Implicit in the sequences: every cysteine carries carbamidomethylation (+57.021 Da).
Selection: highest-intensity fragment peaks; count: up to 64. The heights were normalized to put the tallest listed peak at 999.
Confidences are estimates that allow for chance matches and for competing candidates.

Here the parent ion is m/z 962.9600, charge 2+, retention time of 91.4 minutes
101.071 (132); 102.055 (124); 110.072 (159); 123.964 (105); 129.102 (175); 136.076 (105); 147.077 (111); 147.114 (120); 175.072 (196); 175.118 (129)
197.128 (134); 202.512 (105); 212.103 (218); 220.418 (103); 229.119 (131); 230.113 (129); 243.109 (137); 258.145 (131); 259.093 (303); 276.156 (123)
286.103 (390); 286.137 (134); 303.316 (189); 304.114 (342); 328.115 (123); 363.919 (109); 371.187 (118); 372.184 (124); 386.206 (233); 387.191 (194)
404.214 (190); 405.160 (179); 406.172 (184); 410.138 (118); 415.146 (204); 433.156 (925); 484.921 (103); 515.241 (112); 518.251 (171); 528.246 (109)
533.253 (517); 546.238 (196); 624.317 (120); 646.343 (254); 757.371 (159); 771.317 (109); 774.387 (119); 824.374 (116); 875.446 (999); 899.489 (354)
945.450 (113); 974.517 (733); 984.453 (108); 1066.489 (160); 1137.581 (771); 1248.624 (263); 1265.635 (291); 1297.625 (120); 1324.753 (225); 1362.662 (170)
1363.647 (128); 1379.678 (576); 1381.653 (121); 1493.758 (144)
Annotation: 875.446 is y7, 433.156 is b4, 1137.581 is y9, 974.517 is y8, 1379.678 is y11, 533.253 is y4, 286.103 is b3-H2O, 304.114 is b3, 259.093 is int EE, 1265.635 is y10, 1248.624 is y10-NH3, 646.343 is y5, 386.206 is y3-H2O, 212.103 is int TQ-H2O, 415.146 is b4-H2O, 175.072 is b2, 546.238 is b5, 387.191 is y3-NH3, 404.214 is y3, 406.172 is int NQY, 405.160 is a4, 129.102 is y1-H2O, 1362.662 is y11-NH3, 757.371 is y6-NH3, 243.109 is int NQ, 101.071 is imm Q, 258.145 is y2-H2O, 230.113 is int TQ, 102.055 is imm E, 276.156 is y2, 624.317 is y10-H2O^2, 147.114 is y1, 774.387 is y6, 515.241 is y4-H2O, 147.077 is a2, 771.317 is b7-NH3, 136.076 is imm Y
Top hit: SSEEINQYVTQIEQEK
Est. probability: 0.99
Mods: none
Elemental formula: C81H129N21O33
Mass error: -0.4 ppm
Cleavages seen: 14 of 15
Precursor neutral mass: 1923.905 Da
Order taken from the database: none

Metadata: Protein cleavage by trypsin. The technique used to fragment the peptides was HCD.